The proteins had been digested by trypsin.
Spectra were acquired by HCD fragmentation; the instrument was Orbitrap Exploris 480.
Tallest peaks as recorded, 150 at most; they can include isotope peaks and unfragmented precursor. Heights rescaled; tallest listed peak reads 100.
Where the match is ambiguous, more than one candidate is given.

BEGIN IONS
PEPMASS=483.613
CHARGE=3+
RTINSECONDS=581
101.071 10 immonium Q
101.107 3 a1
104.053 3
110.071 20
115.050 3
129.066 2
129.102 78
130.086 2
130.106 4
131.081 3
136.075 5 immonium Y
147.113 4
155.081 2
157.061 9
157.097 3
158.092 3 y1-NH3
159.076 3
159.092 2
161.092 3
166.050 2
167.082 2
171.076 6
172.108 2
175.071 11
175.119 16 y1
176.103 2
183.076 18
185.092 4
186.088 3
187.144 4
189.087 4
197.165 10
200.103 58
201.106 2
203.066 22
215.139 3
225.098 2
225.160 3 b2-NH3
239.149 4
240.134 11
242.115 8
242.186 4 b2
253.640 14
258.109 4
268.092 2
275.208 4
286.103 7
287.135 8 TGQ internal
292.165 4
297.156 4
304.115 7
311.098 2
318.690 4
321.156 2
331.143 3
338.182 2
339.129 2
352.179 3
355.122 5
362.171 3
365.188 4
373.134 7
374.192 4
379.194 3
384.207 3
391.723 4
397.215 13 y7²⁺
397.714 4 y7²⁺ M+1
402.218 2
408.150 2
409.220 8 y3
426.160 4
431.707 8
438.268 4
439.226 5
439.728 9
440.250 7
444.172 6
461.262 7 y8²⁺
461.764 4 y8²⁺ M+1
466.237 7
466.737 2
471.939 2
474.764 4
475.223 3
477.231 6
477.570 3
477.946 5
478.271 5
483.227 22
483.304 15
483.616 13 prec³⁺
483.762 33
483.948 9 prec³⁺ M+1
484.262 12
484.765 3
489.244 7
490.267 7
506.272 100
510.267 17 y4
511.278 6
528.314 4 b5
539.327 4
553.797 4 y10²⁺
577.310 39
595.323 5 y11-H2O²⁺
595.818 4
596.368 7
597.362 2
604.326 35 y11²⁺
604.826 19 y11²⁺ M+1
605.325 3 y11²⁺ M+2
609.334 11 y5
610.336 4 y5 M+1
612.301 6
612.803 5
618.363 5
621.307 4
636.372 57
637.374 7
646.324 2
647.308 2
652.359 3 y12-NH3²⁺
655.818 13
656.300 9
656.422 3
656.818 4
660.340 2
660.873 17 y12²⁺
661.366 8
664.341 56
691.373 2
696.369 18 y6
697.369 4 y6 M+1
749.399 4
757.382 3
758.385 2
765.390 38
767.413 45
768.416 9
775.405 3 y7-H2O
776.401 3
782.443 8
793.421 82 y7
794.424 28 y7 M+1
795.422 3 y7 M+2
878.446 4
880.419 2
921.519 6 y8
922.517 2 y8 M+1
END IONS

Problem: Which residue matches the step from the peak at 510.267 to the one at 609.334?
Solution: The spacing comes out at 99.067. That corresponds to valine (V), residue mass 99.068.

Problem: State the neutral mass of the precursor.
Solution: 1447.817 Da [(m/z − 1.00728) × 3].

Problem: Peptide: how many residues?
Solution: 13 residues in total.

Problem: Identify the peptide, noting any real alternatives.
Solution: KITGQKPSVTYAR
Confidence in the match: near certain